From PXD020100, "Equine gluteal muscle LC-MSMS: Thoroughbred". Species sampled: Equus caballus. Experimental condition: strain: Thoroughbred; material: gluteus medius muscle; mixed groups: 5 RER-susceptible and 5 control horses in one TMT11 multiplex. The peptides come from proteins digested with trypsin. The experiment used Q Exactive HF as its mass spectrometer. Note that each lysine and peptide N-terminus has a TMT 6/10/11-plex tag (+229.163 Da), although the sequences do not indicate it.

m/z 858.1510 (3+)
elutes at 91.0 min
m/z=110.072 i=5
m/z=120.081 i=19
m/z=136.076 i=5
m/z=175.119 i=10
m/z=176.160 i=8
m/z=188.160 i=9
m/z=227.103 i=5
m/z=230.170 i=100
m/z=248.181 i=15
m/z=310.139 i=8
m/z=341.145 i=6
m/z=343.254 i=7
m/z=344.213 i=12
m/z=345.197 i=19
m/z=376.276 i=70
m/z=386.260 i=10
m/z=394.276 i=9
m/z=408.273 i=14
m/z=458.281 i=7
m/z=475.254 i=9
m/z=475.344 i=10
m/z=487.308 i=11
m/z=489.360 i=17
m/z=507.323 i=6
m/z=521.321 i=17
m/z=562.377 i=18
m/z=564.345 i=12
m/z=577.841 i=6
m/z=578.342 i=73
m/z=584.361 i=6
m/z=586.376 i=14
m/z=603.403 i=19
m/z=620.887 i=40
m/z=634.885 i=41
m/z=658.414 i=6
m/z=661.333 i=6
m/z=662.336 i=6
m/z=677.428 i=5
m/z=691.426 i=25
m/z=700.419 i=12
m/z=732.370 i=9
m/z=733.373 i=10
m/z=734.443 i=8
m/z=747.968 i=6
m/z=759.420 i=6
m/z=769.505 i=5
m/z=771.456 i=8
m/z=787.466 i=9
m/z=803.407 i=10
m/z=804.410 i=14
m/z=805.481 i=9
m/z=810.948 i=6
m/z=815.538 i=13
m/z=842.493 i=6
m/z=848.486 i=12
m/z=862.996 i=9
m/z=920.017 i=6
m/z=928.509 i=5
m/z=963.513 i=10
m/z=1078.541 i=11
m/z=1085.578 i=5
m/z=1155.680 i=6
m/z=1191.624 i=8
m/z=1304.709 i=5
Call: DLKPENILLDDNMNIK, firm
Calculated monoisotopic mass: 2571.4551 Da | Mass error: -9.3 ppm | Share of listed intensity explained: 60% | Bond coverage: 14 of 15 | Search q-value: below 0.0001 | Protein's organism: Equus caballus | Precursor neutral mass: 2571.431 Da | Order taken from the database: P4-E5
Assigned peaks:
376.276  y1
489.360  y2
603.403  y3
734.443  y4
848.486  y5
963.513  y6
1078.541  y7
1191.624  y8
1304.709  y9
345.197  b1
458.281  b2
815.538  b3
408.273  b3++
521.321  b5++
1155.680  b6
578.342  b6++
634.885  b7++
691.426  b8++
747.968  b9++
805.481  b10++
862.996  b11++
920.017  b12++
586.376  y3-NH3
227.103  internal PE
341.145  internal PEN
584.361  internal KPE
230.170  whole tag